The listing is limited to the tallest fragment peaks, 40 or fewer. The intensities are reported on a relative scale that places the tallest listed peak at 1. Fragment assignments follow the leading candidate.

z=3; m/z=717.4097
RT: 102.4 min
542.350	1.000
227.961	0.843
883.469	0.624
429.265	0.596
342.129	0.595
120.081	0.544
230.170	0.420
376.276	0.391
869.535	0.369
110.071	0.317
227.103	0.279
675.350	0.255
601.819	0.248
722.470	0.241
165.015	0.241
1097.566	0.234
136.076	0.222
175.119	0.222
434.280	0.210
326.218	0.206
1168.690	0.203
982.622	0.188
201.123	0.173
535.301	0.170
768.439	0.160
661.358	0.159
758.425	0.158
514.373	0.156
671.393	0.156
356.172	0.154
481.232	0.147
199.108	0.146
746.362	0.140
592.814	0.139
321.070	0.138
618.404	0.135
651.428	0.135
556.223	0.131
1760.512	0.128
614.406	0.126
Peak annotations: {"175.119": "y1 +R", "514.373": "y4 +IIL", "651.428": "y5 +H", "326.218": "y5^2", "722.470": "y6 +A", "869.535": "y7 +F", "982.622": "y8 +I", "1168.690": "y10 +DA", "429.265": "b2 +(+229.16)-AQ", "542.350": "b3 +L", "768.439": "b5 +PE", "883.469": "b6 +D", "1097.566": "b8 +VD", "199.108": "int. PE-CO", "227.103": "int. PE", "342.129": "int. PED", "356.172": "int. FAH", "556.223": "int. PEDVD", "110.071": "H immonium", "120.081": "F immonium", "230.170": "tag ion"}
Candidate: (+229.16)-AQLPEDVDAIFAHIILR
Certainty: almost certain
Also possible: none close
Formula: C96[13C]4H161N24[15N]O27
Precursor mass error: -1.2 ppm
Matched intensity: 62%
Bond coverage: 12 of 16
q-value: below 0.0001
Species: Drosophila melanogaster
Neutral mass: 2149.207 Da
Order not fixed by the main ion series: A1-Q2, P4-E5

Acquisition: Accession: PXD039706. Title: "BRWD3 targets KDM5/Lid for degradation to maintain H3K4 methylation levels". Material from Drosophila melanogaster was analysed. Conditions of this sample: material: embryos; time: 18-24 h after egg laying; extract: anti-HA immunoprecipitation; mixed conditions: BRWD3-HA IP and Oregon-R control IP, 3 replicates each. Protease used: trypsin. Spectra were recorded on Orbitrap Fusion using HCD fragmentation.